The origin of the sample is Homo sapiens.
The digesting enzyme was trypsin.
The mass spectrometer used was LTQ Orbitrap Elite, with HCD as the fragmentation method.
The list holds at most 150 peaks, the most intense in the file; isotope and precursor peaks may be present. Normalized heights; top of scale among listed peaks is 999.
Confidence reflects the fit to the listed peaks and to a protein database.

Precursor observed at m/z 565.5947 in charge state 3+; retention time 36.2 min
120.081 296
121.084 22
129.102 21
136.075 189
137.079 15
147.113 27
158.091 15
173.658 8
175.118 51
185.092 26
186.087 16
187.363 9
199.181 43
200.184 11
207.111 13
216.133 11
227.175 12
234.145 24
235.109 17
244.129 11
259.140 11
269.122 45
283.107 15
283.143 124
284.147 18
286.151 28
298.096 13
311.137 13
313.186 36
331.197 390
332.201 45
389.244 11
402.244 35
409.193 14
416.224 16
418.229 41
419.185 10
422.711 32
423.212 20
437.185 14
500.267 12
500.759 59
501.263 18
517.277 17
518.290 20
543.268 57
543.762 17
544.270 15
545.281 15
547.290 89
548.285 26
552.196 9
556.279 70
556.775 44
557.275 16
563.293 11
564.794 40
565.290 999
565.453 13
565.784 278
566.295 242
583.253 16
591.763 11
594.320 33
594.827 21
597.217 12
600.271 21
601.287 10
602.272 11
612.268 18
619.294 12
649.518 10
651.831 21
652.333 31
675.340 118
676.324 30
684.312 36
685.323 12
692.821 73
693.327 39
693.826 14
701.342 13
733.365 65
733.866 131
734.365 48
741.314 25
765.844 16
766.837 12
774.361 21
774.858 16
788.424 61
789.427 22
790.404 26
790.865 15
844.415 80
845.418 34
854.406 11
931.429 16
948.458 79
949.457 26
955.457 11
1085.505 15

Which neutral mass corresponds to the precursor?
1693.762 Da [(m/z − 1.00728) × 3].

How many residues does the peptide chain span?
A total of 14 residues.

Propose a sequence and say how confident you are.
FYANNHC(+57.02)IGTDLNR (confident)

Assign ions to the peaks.
imm. F = 120.081 | imm. F M+1 = 121.084 | imm. Y = 136.075 | imm. Y M+1 = 137.079 | y(1)-17 = 158.091 | y(1) = 175.118 | int(AN) = 186.087 | int(YA-28) = 207.111 | int(YA) = 235.109 | y(4)^2+ = 259.140 | a(2) = 283.143 | a(2) M+1 = 284.147 | int(HC(+57.02)) = 298.096 | b(2) = 311.137 | y(3) = 402.244 | int(ANNH) = 437.185 | y(4) = 517.277 | y(9)^2+ = 543.268 | y(10)-17^2+ = 591.763 | y(10)^2+ = 600.271 | y(5)-17 = 601.287 | y(6) = 675.340 | y(12)-17^2+ = 684.312 | y(12)^2+ = 692.821 | y(12)^2+ M+1 = 693.327 | y(12)^2+ M+2 = 693.826 | y(13)-17^2+ = 765.844 | y(13)^2+ = 774.361 | y(13)^2+ M+1 = 774.858 | y(7) = 788.424 | y(7) M+1 = 789.427 | y(8)-17 = 931.429 | y(8) = 948.458 | y(8) M+1 = 949.457 | y(9) = 1085.505